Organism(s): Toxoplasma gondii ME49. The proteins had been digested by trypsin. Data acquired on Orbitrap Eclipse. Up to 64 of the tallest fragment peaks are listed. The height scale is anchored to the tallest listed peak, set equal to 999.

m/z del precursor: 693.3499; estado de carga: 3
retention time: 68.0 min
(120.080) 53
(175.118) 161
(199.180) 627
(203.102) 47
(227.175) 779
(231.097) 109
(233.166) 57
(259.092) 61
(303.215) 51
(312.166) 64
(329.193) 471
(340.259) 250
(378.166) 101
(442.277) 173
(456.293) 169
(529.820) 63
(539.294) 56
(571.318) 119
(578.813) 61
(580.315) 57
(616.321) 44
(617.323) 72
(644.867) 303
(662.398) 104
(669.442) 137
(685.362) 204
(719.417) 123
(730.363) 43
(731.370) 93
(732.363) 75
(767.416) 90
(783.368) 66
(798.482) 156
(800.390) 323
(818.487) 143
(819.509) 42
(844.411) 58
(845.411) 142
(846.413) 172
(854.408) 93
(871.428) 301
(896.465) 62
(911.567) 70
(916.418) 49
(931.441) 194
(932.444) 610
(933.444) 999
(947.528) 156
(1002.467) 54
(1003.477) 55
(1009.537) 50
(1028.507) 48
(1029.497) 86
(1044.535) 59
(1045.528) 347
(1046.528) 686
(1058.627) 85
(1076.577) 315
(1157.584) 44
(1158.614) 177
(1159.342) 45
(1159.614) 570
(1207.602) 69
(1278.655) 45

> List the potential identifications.
1. ILQHGLGVEEMADNELPGR [99%]

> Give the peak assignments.
| m/z | ion |
|---|---|
| 175.12 | y1 |
| 199.18 | a2 |
| 227.18 | b2 |
| 312.17 | y3-NH3 |
| 329.19 | y3 |
| 442.28 | y4 |
| 571.32 | y5 |
| 662.40 | b6 |
| 685.36 | y6 |
| 719.42 | b7 |
| 783.37 | y7-NH3 |
| 800.39 | y7 |
| 818.49 | b8 |
| 854.41 | y8-NH3 |
| 871.43 | y8 |
| 947.53 | b9 |
| 1002.47 | y9 |
| 1003.48 | y9 M+1 |
| 1076.58 | b10 |
| 1207.60 | b11 |
| 1278.66 | b12 |
Further peaks fit a co-eluting peptide: LIIISNNC[Carbamidomethyl]PALR, charge 2, m/z 692.39; its peaks: b3 340.26, y4 456.29, y5 616.32, y6 730.36, y7 844.41, y8 931.44